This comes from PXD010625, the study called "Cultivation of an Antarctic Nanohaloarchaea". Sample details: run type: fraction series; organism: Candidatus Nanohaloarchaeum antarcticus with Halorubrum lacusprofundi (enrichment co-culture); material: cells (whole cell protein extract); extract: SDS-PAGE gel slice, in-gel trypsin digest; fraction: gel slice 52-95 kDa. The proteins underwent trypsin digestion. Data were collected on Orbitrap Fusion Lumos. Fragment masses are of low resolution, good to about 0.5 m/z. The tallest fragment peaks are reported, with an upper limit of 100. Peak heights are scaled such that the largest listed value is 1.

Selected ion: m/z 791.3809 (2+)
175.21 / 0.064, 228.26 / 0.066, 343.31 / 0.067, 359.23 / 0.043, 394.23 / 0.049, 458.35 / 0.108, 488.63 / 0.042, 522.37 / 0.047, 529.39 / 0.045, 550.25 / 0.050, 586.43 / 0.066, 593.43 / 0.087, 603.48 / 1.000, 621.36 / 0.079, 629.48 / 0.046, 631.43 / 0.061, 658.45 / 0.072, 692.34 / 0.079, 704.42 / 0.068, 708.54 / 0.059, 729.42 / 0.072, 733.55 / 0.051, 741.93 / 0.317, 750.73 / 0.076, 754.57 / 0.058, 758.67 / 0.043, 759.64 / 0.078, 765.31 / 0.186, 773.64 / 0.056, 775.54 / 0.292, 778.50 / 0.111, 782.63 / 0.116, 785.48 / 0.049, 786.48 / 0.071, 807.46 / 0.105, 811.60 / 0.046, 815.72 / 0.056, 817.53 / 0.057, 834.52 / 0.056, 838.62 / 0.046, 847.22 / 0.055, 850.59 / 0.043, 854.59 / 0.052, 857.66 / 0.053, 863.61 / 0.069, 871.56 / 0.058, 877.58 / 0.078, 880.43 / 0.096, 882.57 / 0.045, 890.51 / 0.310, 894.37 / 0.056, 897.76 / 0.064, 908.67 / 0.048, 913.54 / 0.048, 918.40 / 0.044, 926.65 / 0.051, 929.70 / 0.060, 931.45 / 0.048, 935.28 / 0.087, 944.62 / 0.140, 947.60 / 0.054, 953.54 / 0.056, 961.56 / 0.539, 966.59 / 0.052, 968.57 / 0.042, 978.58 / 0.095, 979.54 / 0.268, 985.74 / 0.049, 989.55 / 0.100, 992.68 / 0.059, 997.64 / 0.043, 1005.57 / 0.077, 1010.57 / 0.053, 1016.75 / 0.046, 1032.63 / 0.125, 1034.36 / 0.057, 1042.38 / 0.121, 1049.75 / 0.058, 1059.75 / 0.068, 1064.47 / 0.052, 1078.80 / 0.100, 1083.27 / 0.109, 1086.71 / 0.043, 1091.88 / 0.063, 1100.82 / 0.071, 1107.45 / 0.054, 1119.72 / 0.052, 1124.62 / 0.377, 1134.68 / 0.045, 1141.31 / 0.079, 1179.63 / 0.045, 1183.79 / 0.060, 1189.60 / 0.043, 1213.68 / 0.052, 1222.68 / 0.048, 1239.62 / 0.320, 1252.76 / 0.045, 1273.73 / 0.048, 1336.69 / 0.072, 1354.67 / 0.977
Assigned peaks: y1 at 175.21, y5 at 603.48, y7 at 775.54, y8 at 890.51, y9 at 961.56, y10 at 1124.62, y11 at 1239.62, y12 at 1354.67, y13^2 at 741.93, b2 at 228.26, b3 at 343.31, b4 at 458.35, b5 at 621.36, b6 at 692.34, b7 at 807.46, b9 at 979.54, b11 at 1189.60, y5-NH3 at 586.43, y9-NH3 at 944.62, y11-NH3 at 1222.68, y12-H2O at 1336.69, a5 at 593.43, prec-H2O^2 at 782.63
Sequence: VKDDYADGDPLAFR
Probability: 99%
Chemical formula: C70H104N18O24; Monoisotopic mass: 1580.7471 Da; Precursor mass error: +0.1 ppm; Explained intensity: 53%; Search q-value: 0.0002; Precursor neutral mass: 1580.747 Da